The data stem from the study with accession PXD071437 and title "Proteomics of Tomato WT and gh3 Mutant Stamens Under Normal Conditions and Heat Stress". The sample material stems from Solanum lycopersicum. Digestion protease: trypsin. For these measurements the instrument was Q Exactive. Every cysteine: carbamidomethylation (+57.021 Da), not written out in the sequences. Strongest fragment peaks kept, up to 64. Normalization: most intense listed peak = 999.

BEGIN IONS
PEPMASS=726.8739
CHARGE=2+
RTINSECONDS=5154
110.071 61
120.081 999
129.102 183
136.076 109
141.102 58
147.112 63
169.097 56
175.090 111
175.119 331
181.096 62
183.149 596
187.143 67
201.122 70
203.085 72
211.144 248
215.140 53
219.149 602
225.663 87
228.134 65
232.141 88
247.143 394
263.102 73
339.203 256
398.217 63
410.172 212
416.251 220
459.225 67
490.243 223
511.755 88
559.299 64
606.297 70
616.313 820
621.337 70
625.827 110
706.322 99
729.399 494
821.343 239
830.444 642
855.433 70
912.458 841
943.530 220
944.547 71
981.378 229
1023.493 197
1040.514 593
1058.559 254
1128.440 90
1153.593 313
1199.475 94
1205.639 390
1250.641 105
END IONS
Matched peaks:
y1 +R 175.119
y2 +G 232.141
y5 +FEI 621.337
y7 +SF 855.433
y8 +G 912.458
y9 +Q 1040.514
y10 +L 1153.593
y11 +P 1250.641
y11++ 625.827
b2 +MA 203.085
y9-NH3 1023.493
y9-H2O++ 511.755
a2 175.090
int PLQ 339.203
imm F 120.081
Likeliest peptide: MAPLQGSFFEIGR - good
Modifications: none
Molecular formula: C66H101N17O18S
Monoisotopic mass: 1451.7231 Da
Bonds covered: 8 of 12
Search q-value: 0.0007
Protein match: Uncharacterized protein (LOC101259945, A0A3Q7GV57)
Protein positions: 158-170
Neutral mass: 1451.733 Da
Order not fixed by the main ion series: M1-A2, S7-F8, F9-I11
Probable second peptide in the scan: VFFDLTIGGQAAGR (2+), giving b2 247.143, y7 616.313, y8 729.399, y9 830.444, y10 943.530, y11 1058.559